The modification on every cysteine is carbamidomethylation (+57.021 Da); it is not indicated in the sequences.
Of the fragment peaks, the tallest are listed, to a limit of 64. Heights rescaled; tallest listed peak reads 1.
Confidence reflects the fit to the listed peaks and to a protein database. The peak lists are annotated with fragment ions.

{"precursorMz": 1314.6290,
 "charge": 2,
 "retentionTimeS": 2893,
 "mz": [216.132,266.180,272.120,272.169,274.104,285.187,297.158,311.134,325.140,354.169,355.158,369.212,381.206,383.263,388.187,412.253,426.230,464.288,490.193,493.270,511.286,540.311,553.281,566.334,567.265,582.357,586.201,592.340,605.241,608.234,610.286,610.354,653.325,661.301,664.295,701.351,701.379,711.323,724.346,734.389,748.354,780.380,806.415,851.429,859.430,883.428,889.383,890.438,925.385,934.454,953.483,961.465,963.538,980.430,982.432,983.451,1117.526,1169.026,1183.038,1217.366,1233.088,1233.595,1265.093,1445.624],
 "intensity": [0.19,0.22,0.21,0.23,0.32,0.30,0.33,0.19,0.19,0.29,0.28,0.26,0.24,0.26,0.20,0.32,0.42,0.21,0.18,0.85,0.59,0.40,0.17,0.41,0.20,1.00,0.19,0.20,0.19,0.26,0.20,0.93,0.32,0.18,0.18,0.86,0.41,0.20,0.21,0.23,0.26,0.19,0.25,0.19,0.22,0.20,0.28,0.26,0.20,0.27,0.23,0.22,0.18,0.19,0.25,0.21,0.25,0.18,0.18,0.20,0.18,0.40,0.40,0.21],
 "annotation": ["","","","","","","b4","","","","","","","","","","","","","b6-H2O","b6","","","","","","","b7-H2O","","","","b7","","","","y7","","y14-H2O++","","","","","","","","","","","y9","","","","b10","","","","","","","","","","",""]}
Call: GAAPTLVPQQPEQVLSSGS(ph)PAASEAR
Posterior probability: 30%
Other contenders: GAAPTLVPQQPEQVLS(ph)SGSPAASEAR (15%); GAAPTLVPQQPEQVLSS(ph)GSPAASEAR (10%); anything else (45%)
Too few site-determining ions to place the modification firmly.
Measured neutral mass: 2627.243 Da

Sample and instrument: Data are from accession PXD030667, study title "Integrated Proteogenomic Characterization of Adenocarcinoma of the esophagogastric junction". Taxon: Homo sapiens. The sample was digested using trypsin. The instrument was autoflex.